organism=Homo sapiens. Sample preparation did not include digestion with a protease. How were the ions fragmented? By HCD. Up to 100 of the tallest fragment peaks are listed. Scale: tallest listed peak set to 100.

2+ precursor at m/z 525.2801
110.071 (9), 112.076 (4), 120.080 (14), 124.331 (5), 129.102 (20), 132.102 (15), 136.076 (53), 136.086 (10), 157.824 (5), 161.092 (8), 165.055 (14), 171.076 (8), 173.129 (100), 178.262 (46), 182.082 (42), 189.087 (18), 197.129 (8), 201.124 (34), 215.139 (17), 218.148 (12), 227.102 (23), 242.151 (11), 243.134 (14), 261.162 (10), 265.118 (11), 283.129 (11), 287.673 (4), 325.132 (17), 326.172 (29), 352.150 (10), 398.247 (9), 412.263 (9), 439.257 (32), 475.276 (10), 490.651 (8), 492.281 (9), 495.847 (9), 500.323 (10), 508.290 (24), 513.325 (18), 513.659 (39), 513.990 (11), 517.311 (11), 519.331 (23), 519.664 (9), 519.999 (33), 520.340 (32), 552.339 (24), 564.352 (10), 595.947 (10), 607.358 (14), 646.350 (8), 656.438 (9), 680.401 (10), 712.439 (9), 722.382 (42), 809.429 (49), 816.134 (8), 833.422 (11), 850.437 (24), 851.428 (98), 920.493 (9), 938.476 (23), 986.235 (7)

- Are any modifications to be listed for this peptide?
  None.

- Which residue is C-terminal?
  Tyrosine (Y)

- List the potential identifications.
  PEVLLQSTY
Probability: 99%

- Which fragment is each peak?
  {"Imm-Y": 136.076, "y1": 182.082, "b4": 439.257, "b3": 326.172, "b5": 552.339, "b2": 227.102, "y2-H2O": 265.118, "y2": 283.129, "b6": 680.401, "y3-H2O": 352.150}

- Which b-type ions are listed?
  b2, b3, b4, b5 and b6.

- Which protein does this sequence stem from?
  Cyclin-dependent kinase 4 (CDK4, P11802), residues 183 to 191.